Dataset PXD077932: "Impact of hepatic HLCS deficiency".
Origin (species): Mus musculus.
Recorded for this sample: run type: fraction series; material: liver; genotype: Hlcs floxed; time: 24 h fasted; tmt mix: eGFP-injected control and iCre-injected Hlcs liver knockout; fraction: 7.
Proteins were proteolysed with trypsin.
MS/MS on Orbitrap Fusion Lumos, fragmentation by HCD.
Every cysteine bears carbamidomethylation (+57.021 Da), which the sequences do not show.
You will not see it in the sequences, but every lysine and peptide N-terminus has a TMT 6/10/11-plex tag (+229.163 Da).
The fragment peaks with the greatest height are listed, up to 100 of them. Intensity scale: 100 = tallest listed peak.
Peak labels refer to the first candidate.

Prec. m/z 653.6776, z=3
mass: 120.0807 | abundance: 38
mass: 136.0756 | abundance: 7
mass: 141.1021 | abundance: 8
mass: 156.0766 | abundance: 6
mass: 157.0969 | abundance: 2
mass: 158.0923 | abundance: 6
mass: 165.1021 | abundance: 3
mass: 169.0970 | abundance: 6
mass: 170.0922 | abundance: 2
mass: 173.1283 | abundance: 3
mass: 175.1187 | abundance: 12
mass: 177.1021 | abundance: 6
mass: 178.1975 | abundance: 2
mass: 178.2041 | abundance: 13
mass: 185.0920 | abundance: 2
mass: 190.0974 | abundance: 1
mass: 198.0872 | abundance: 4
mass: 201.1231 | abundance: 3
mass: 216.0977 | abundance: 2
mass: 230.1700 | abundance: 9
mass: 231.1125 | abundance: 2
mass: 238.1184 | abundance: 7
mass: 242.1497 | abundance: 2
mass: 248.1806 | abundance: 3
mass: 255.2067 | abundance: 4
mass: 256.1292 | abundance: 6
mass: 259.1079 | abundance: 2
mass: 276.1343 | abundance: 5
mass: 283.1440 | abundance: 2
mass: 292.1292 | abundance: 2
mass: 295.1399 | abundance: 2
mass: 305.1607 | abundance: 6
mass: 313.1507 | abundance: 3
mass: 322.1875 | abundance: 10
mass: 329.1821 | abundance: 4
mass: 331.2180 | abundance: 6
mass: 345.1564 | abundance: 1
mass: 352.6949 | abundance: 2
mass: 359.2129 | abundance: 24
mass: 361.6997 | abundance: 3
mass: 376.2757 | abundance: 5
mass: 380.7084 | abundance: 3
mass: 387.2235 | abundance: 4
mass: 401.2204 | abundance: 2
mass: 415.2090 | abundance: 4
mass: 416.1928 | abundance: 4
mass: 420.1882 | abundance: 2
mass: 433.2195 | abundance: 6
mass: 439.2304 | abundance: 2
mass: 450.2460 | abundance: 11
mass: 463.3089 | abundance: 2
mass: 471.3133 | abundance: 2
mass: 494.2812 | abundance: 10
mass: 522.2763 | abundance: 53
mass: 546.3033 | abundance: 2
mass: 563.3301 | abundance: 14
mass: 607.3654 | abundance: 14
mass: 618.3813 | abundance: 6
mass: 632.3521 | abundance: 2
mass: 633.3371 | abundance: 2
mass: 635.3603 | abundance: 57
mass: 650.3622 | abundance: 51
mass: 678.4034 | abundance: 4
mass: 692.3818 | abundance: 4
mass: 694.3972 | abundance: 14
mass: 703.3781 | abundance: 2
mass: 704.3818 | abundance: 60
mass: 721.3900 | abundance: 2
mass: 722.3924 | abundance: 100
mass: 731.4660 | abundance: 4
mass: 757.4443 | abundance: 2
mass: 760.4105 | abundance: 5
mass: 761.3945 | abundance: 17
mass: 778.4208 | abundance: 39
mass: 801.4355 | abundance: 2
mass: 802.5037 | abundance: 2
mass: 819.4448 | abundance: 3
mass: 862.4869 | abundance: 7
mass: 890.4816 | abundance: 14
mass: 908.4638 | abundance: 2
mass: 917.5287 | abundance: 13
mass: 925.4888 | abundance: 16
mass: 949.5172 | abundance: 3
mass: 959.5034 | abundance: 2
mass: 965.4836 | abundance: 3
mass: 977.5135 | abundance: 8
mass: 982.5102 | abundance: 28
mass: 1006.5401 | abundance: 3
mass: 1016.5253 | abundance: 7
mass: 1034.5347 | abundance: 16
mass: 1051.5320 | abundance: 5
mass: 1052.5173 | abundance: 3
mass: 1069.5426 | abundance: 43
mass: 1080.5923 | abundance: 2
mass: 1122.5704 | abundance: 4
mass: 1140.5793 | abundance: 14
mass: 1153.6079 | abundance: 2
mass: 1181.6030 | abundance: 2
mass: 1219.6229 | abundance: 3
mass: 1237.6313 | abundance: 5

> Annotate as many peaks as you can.
175.1187 y1
322.1875 y2
450.2460 y3
563.3301 y4
650.3622 y5
778.4208 y6
925.4888 y7
982.5102 y8
1069.5426 y9
1140.5793 y10
1237.6313 y11
359.2129 b1
522.2763 b2
635.3603 b3
722.3924 b4
819.4448 b5
890.4816 b6
977.5135 b7
1034.5347 b8
1181.6030 b9
158.0923 y1-NH3
305.1607 y2-NH3
433.2195 y3-NH3
546.3033 y4-NH3
632.3521 y5-H2O
633.3371 y5-NH3
760.4105 y6-H2O
761.3945 y6-NH3
380.7084 y6-H2O++
908.4638 y7-NH3
965.4836 y8-NH3
1051.5320 y9-H2O
1052.5173 y9-NH3
1122.5704 y10-H2O
1219.6229 y11-H2O
704.3818 b4-H2O
801.4355 b5-H2O
959.5034 b7-H2O
1016.5253 b8-H2O
331.2180 a1
494.2812 a2
607.3654 a3
694.3972 a4
862.4869 a6
949.5172 a7
1006.5401 a8
1153.6079 a9
141.1021 internal PA-CO
157.0969 internal SP-CO
169.0970 internal PA
173.1283 internal LS-CO
185.0920 internal SP
198.0872 internal QS-H2O
201.1231 internal LS
216.0977 internal QS
238.1184 internal SPA-H2O
242.1497 internal LQ
256.1292 internal SPA
276.1343 internal FQ
292.1292 internal SGF
313.1507 internal PASG
329.1821 internal QSL
420.1882 internal SGFQ
120.0807 immonium F
136.0756 immonium Y
230.1700 cleaved tag

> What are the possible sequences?
EYLSPASGFQSLQFR (0.99)

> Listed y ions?
y1, y2, y3, y4, y5, y6, y7, y8, y9, y10 and y11.

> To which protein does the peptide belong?
Tryptophan 2,3-dioxygenase (Tdo2, P48776), residues 145 to 159.